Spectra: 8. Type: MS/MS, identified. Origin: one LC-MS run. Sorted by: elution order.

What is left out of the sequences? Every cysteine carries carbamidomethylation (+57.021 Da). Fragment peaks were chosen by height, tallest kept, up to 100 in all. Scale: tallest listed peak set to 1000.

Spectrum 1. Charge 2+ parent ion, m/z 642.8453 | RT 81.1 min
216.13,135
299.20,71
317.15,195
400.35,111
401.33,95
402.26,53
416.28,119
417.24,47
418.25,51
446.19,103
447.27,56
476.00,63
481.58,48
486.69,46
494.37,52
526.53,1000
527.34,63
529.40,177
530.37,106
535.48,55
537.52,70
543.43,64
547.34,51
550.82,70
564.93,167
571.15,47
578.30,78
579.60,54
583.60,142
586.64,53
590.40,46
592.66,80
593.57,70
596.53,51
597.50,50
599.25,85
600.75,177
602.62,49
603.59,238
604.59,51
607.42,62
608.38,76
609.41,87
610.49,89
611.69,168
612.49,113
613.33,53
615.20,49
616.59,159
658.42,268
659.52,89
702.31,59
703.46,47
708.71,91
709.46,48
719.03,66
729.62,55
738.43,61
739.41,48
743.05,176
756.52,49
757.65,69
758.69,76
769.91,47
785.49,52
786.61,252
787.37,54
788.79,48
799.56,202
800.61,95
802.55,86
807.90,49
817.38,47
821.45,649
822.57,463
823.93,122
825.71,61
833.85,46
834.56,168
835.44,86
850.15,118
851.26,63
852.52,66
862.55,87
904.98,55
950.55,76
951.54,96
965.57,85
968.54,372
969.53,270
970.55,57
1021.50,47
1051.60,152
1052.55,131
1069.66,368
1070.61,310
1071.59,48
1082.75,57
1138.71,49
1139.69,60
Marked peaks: 416.28 (y4) | 529.40 (y5 +L) | 658.42 (y6 +E) | 821.45 (y7 +Y) | 968.54 (y8 +F) | 1069.66 (y9 +T) | 216.13 (b2 +TN) | 1138.71 (b10) | 1051.60 (y9-H2O) | 526.53 (y9-H2O^2+) | 446.19 (b4-H2O) | 1021.50 (b9-H2O) | 599.25 (a5) | 317.15 (b3 or y3) | 951.54 (y8-NH3 or b8-NH3) | 417.24 (y4 13C) | 659.52 (y6 13C) | 969.53 (y8 13C) | 1070.61 (y9 13C)
Putative peptide: TNTFYELVAVK
Estimated confidence: 99%
Runners-up: -
Molecular formula: C60H93N13O18
Precursor mass error: -0.1 ppm
Matched intensity: 39%
Backbone bonds with an ion: 7 of 10

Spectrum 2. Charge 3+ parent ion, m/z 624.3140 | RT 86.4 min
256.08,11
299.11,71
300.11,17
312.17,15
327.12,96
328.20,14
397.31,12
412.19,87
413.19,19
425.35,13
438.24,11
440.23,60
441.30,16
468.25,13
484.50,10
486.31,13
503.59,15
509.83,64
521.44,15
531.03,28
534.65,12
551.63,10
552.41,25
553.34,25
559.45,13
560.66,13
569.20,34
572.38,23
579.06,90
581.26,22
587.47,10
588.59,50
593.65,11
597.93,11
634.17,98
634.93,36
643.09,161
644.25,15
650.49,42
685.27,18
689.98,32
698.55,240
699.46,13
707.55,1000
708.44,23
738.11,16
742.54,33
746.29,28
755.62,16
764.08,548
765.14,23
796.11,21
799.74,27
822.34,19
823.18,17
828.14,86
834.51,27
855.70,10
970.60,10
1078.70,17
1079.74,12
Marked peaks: 572.38 (y4) | 742.54 (y6 +VA) | 579.06 (y10^2+) | 643.09 (y11^2+ +Q) | 707.55 (y12^2+ +E) | 764.08 (y13^2+ +I) | 509.83 (y13^3+) | 799.74 (y14^2+ +A) | 828.14 (y15^2+ +G) | 552.41 (y15^3+) | 650.49 (b13^2+) | 698.55 (y12-H2O^2+) | 327.12 (b4-H2O) | 440.23 (b5-H2O) | 569.20 (b6-H2O) | 634.17 (y11-H2O^2+ or y11-NH3^2+) | 441.30 (b5-H2O 13C)
Putative peptide: ESGAIEQDADIVAFLHR
Estimated confidence: 99%
Runners-up: -
Molecular formula: C81H127N23O28
Precursor mass error: -1.0 ppm
Matched intensity: 75%
Backbone bonds with an ion: 8 of 16

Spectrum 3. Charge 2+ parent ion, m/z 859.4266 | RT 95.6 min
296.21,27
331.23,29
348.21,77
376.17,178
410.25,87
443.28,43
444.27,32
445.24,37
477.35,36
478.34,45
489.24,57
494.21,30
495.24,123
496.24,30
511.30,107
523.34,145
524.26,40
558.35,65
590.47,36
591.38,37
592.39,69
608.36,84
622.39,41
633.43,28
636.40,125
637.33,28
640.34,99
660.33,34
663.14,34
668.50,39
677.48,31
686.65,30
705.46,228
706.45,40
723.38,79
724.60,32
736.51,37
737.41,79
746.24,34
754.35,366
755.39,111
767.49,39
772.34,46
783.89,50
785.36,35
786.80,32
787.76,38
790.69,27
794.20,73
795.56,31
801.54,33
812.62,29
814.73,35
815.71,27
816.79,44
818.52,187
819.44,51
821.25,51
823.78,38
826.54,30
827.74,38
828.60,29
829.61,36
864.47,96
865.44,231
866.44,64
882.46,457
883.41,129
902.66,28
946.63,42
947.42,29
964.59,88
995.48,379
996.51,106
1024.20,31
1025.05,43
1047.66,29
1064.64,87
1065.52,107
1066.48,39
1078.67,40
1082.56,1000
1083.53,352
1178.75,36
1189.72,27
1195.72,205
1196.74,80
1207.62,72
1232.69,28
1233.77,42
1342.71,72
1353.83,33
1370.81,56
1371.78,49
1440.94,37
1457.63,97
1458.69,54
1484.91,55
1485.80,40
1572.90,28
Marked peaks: 511.30 (y4) | 640.34 (y5 +E) | 754.35 (y6 +N) | 882.46 (y7 +Q) | 995.48 (y8 +I) | 1082.56 (y9 +S) | 1195.72 (y10 +L) | 1457.63 (y12 +DF) | 376.17 (b3 +IFD) | 523.34 (b4 +F) | 636.40 (b5 +L) | 723.38 (b6 +S) | 964.59 (b8 +IQ) | 1078.67 (b9 +N) | 1207.62 (b10 +E) | 1370.81 (b11 +Y) | 331.23 (y3-NH3) | 622.39 (y5-H2O) | 737.41 (y6-NH3) | 864.47 (y7-H2O) | 865.44 (y7-NH3) | 1064.64 (y9-H2O) | 1065.52 (y9-NH3) | 705.46 (b6-H2O) | 818.52 (b7-H2O) | 946.63 (b8-H2O) | 1189.72 (b10-H2O) | 495.24 (a4) | 608.36 (a5) | 524.26 (b4 13C) | 637.33 (b5 13C) | 706.45 (b6-H2O 13C) | 755.39 (y6 13C) | 819.44 (b7-H2O 13C) | 866.44 (y7-NH3 13C) | 883.41 (y7 13C) | 996.51 (y8 13C) | 1066.48 (y9-NH3 13C) | 1083.53 (y9 13C) | 1196.74 (y10 13C) | 1371.78 (b11 13C) | 1458.69 (y12 13C)
Putative peptide: IFDFLSIQNEYNSK
Estimated confidence: 99%
Runners-up: -
Molecular formula: C79H116N18O25
Precursor mass error: +1.6 ppm
Matched intensity: 72%
Backbone bonds with an ion: 10 of 13

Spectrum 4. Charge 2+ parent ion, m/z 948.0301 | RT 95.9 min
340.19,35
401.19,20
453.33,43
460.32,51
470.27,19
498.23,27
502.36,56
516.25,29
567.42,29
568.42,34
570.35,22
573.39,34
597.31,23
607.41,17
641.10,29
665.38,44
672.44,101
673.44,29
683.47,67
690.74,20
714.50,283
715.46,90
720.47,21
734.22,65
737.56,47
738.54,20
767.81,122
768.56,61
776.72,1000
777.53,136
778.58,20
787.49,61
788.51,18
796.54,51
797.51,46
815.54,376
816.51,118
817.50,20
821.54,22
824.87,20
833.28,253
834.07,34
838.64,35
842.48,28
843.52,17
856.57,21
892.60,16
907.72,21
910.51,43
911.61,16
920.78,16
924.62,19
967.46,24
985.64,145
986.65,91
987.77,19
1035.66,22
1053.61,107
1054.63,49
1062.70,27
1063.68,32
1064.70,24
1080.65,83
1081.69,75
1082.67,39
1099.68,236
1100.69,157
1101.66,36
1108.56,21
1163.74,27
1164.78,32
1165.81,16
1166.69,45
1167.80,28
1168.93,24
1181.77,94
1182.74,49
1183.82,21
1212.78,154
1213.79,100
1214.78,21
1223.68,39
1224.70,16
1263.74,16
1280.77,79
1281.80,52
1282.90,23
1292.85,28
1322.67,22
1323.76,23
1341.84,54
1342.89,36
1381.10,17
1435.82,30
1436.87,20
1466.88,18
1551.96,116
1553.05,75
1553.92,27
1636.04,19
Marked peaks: 502.36 (y4) | 714.50 (y6 +PD) | 815.54 (y7 +T) | 985.64 (y9 +GI) | 1099.68 (y10 +N) | 1212.78 (y11 +I) | 1341.84 (y12 +E) | 1551.96 (y14 +PL) | 776.72 (y14^2+) | 833.28 (y15^2+ +I) | 683.47 (b6) | 796.54 (b7 +I) | 910.51 (b8 +N) | 1080.65 (b10 +GI) | 1181.77 (b11 +T) | 1323.76 (y12-H2O) | 767.81 (y14-H2O^2+) | 665.38 (b6-H2O) | 892.60 (b8-H2O) | 1062.70 (b10-H2O) | 1063.68 (b10-NH3) | 1163.74 (b11-H2O) | 1164.78 (b11-NH3) | 768.56 (a7) | 715.46 (y6 13C) | 816.51 (y7 13C) | 986.65 (y9 13C) | 1064.70 (b10-NH3 13C) | 1100.69 (y10 13C) | 1165.81 (b11-NH3 13C) | 1182.74 (b11 13C) | 1213.79 (y11 13C) | 1342.89 (y12 13C) | 1553.05 (y14 13C)
Putative peptide: TEIPLEINGITPDLEIK
Estimated confidence: 90%
Runners-up: -
Molecular formula: C85H143N19O29
Precursor mass error: +8.3 ppm
Matched intensity: 65%
Backbone bonds with an ion: 9 of 16

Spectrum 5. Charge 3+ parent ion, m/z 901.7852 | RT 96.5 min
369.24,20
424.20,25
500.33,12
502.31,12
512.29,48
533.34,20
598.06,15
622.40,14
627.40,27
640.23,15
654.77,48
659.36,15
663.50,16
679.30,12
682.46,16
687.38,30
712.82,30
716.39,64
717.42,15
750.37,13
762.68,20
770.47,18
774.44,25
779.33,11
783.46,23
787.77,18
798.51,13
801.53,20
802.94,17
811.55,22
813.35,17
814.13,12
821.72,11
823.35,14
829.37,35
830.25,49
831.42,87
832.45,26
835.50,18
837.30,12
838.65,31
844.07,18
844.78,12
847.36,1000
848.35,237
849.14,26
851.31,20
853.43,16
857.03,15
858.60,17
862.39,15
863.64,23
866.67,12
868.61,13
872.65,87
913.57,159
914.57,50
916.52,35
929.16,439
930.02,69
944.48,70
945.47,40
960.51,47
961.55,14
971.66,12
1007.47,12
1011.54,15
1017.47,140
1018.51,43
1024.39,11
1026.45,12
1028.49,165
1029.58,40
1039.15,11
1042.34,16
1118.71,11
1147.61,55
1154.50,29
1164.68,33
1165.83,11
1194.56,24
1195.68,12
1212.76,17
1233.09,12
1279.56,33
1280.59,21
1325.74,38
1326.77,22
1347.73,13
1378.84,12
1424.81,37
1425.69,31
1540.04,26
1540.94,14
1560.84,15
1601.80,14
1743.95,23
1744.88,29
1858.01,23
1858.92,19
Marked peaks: 847.36 (y8) | 424.20 (y8^2+) | 960.51 (y9 +I) | 1017.47 (y10 +G) | 1164.68 (y11 +F) | 1279.56 (y12 +D) | 838.65 (y16^2+) | 913.57 (b9) | 1028.49 (b10 +D) | 1325.74 (b13 +PSL) | 1424.81 (b14 +V) | 1743.95 (b17 +DFG) | 872.65 (b17^2+) | 929.16 (b18^2+ +I) | 1147.61 (y11-NH3) | 1194.56 (b12-H2O) | 863.64 (b17-H2O^2+) | 848.35 (y8 13C) | 914.57 (b9 13C) | 961.55 (y9 13C) | 1018.51 (y10 13C) | 1029.58 (b10 13C) | 1165.83 (y11 13C) | 1195.68 (b12-H2O 13C) | 1280.59 (y12 13C) | 1326.77 (b13 13C) | 1425.69 (b14 13C) | 1744.88 (b17 13C)
Putative peptide: IIGITDSNVDPSLVDFGIPANDDSTK
Estimated confidence: 99%
Runners-up: -
Molecular formula: C117H187N29O44
Precursor mass error: +1.9 ppm
Matched intensity: 64%
Backbone bonds with an ion: 8 of 25

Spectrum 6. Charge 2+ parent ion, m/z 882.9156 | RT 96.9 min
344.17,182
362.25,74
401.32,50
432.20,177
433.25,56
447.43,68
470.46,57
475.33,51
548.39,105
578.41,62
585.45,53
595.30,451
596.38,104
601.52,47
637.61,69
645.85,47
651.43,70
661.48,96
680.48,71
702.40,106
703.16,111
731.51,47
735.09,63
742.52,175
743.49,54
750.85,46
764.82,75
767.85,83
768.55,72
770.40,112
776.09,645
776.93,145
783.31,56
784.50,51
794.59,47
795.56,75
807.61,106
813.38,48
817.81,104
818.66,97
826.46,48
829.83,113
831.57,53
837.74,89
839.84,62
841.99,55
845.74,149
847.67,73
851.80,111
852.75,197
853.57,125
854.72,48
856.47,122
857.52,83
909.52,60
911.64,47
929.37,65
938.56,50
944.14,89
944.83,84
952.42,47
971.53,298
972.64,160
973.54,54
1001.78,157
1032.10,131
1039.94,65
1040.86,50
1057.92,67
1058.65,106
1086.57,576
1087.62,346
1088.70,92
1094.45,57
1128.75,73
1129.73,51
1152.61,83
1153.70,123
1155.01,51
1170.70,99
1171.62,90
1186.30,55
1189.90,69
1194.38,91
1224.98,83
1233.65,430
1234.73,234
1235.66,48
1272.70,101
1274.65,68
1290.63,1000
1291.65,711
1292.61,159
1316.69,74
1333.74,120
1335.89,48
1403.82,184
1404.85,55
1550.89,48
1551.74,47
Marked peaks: 432.20 (y4) | 595.30 (y5 +Y) | 742.52 (y6 +F) | 856.47 (y7 +N) | 971.53 (y8 +D) | 1086.57 (y9 +D) | 1233.65 (y10 +F) | 1290.63 (y11 +G) | 645.85 (y11^2+) | 1403.82 (y12 +L) | 702.40 (y12^2+) | 1550.89 (y13 +F) | 776.09 (y13^2+) | 826.46 (y14^2+ +T) | 362.25 (b3 +ITF) | 475.33 (b4 +L) | 794.59 (b7 +GFD) | 909.52 (b8 +D) | 1170.70 (b10 +NF) | 1333.74 (b11 +Y) | 578.41 (y5-NH3) | 1272.70 (y11-H2O) | 661.48 (b6-H2O) | 1152.61 (b10-H2O) | 1153.70 (b10-NH3) | 1316.69 (b11-NH3) | 447.43 (a4) | 651.43 (a6) | 433.25 (y4 13C) | 596.38 (y5 13C) | 743.49 (y6 13C) | 857.52 (y7 13C) | 972.64 (y8 13C) | 1087.62 (y9 13C) | 1171.62 (b10 13C) | 1234.73 (y10 13C) | 1291.65 (y11 13C) | 1404.85 (y12 13C) | 1551.74 (y13 13C)
Putative peptide: ITFLGFDDNFYGNNK
Estimated confidence: 99%
Runners-up: -
Molecular formula: C82H113N19O25
Precursor mass error: +0.6 ppm
Matched intensity: 60%
Backbone bonds with an ion: 11 of 14

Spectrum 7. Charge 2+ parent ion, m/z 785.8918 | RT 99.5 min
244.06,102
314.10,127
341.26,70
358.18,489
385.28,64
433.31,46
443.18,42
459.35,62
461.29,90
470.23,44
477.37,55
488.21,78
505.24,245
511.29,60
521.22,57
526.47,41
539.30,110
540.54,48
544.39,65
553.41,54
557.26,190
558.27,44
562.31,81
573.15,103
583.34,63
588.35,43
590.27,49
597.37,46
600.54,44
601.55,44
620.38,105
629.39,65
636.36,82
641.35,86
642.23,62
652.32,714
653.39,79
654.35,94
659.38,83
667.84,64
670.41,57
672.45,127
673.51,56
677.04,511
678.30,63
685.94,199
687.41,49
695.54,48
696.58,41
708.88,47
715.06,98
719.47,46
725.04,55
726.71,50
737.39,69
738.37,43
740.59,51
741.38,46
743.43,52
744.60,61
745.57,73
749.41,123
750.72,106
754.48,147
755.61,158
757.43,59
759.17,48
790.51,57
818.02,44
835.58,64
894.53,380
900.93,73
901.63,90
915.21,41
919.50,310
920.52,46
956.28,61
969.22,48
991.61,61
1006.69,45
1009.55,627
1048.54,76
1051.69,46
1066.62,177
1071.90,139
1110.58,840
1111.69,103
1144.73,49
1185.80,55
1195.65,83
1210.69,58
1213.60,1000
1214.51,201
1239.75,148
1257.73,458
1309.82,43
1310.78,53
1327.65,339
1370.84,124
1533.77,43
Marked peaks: 244.06 (y2 +PK) | 358.18 (y3 +N) | 505.24 (y4 +F) | 652.32 (y5 +F) | 894.53 (y7 +IE) | 1009.55 (y8 +D) | 1110.58 (y9 +T) | 1257.73 (y10 +F) | 629.39 (y10^2+) | 1370.84 (y11 +I) | 685.94 (y11^2+) | 750.72 (y12^2+ +E) | 314.10 (b3 +AEI) | 461.29 (b4 +F) | 562.31 (b5 +T) | 790.51 (b7 +DI) | 919.50 (b8 +E) | 1066.62 (b9 +F) | 1213.60 (b10 +F) | 1327.65 (b11 +N) | 341.26 (y3-NH3) | 488.21 (y4-NH3) | 991.61 (y8-H2O) | 1239.75 (y10-H2O) | 620.38 (y10-H2O^2+) | 443.18 (b4-H2O) | 544.39 (b5-H2O) | 659.38 (b6-H2O) | 901.63 (b8-H2O) | 1048.54 (b9-H2O) | 1195.65 (b10-H2O) | 433.31 (a4) | 677.04 (y11-H2O^2+ or b6) | 653.39 (y5 13C) | 920.52 (b8 13C) | 1111.69 (y9 13C) | 1214.51 (b10 13C)
Putative peptide: AEIFTDIEFFNPK
Estimated confidence: 99%
Runners-up: -
Molecular formula: C75H107N15O22
Precursor mass error: -1.6 ppm
Matched intensity: 67%
Backbone bonds with an ion: 11 of 12

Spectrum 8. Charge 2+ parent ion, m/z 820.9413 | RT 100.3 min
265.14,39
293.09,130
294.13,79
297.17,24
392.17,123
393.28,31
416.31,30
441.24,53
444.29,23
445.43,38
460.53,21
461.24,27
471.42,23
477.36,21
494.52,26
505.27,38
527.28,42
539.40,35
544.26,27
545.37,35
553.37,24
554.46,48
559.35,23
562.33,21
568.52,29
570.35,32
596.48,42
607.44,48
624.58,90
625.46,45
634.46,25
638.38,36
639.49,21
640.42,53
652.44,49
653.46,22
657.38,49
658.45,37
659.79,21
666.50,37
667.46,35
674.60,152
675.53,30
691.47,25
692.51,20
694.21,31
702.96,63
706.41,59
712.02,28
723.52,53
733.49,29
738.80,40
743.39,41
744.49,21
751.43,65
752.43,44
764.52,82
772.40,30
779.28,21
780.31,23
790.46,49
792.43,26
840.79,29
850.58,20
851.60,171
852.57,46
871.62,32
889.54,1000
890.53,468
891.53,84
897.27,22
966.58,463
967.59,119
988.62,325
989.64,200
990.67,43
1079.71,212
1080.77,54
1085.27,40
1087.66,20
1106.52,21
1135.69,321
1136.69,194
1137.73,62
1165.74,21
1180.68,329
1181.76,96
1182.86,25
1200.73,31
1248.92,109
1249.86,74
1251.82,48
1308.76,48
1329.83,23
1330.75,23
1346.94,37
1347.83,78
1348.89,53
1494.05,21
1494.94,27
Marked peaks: 441.24 (y3 +FFK) | 554.46 (y4 +L) | 764.52 (y6 +PI) | 851.60 (y7 +S) | 966.58 (y8 +D) | 1079.71 (y9 +I) | 1180.68 (y10 +T) | 1251.82 (y11 +A) | 1308.76 (y12 +G) | 461.24 (b5) | 562.33 (b6 +T) | 790.46 (b8 +ID) | 1087.66 (b11 +SPI) | 1200.73 (b12 +L) | 1347.83 (b13 +F) | 1494.94 (b14 +F) | 444.29 (b5-NH3) | 544.26 (b6-H2O) | 545.37 (b6-NH3) | 657.38 (b7-H2O) | 772.40 (b8-H2O) | 1329.83 (b13-H2O) | 1330.75 (b13-NH3) | 852.57 (y7 13C) | 967.59 (y8 13C) | 1080.77 (y9 13C) | 1181.76 (y10 13C) | 1348.89 (b13 13C)
Putative peptide: FANGATIDSPILFFK
Estimated confidence: 99%
Runners-up: -
Molecular formula: C79H117N17O21
Precursor mass error: +4.3 ppm
Matched intensity: 30%
Backbone bonds with an ion: 11 of 14

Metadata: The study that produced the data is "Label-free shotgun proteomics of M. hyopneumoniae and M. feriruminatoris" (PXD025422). Species listed for the study: Mesomycoplasma hyopneumoniae 232 and Mycoplasma feriruminatoris. Sample conditions: strain: 232; material: cells; medium: Hayflick medium without glucose with 0.5% sodium pyruvate; time: 48 h growth. Protease: trypsin. The fragmentation method was CID, and the measurements were made on LTQ Orbitrap Velos. The fragment scans are low resolution (about ±0.5 m/z).